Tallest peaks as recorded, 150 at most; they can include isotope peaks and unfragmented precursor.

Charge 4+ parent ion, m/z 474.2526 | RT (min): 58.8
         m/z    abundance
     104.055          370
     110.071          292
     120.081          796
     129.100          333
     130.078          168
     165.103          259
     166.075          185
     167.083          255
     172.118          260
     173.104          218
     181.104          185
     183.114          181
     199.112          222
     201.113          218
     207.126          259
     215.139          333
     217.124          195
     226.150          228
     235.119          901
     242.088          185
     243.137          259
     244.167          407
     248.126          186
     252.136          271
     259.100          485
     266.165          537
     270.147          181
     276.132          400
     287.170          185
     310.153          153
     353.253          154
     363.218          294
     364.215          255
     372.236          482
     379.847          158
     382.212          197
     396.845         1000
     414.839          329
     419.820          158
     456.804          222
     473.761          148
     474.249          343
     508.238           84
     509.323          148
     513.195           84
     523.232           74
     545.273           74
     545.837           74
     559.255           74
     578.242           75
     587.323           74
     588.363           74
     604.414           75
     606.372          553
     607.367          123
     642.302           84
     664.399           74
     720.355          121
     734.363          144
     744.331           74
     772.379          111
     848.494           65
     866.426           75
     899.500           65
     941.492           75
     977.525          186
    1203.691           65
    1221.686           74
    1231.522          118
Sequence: FQPTAQMLEELPHKPK
Probability: 99%
Modifications: none
Molecular formula: C86H136N22O24S
Calculated monoisotopic mass: 1892.9819 Da
Intensity explained: 28%
Backbone bonds with an ion: 9 of 15
Source protein: PLP-dependent aminotransferases (Cgl2599, Q8NMH4)
Neutral mass: 1892.981 Da
Interpreted peaks: 244.167 -> y2, 509.323 -> y4, 606.372 -> y5, 848.494 -> y7, 977.525 -> y8, 364.215 -> y9(3+), 1221.686 -> y10, 276.132 -> b2, 545.273 -> b5, 252.136 -> int PTA-18, 270.147 -> int PTA, 363.218 -> int PHK, 104.055 -> immonium M, 110.071 -> immonium H, 120.081 -> immonium F

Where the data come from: In terms of species, the sample is from Corynebacterium glutamicum ATCC 13032. Cells disrupted by bead beating; soluble proteins digested in solution with trypsin; ultrafiltered through a 10 kDa filter; nanoLC-MS/MS shotgun (DDA) and SWATH-MS on a TripleTOF 6600. The sample: strain: ATCC 13032; genotype: wild type; material: cells; medium: glucose minimal medium; time: late exponential phase; treatment: regular iron; dose: 36 µM iron. Digestion was done with trypsin. The spectra were recorded on TripleTOF 6600.